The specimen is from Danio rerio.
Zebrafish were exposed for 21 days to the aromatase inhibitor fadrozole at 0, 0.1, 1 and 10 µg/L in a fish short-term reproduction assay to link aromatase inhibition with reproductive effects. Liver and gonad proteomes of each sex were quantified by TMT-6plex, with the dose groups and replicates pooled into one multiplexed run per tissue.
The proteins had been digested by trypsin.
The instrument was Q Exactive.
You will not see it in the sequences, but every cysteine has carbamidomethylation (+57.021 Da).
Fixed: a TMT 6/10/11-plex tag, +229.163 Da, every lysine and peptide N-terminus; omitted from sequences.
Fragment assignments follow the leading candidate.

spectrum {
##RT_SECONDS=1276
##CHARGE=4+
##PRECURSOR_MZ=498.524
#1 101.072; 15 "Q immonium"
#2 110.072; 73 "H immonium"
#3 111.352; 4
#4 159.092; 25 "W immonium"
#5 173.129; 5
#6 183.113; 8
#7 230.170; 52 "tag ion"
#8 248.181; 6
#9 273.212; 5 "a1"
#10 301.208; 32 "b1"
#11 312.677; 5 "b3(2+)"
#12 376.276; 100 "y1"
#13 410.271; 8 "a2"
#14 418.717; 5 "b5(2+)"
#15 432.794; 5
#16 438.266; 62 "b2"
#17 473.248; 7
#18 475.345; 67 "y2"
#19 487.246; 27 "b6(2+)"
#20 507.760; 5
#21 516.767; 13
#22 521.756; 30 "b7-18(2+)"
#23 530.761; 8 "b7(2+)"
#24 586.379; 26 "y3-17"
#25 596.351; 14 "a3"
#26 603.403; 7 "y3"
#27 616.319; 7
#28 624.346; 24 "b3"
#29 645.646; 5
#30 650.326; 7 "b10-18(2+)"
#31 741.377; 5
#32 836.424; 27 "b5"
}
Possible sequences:
  AHWPDHSLGSAQVK | confident, 99%
Chemical formula: C84[13C]8H141N23[15N]2O24
Theoretical neutral mass: 1990.0790 Da
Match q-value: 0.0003
Termini: one end was not made by the enzyme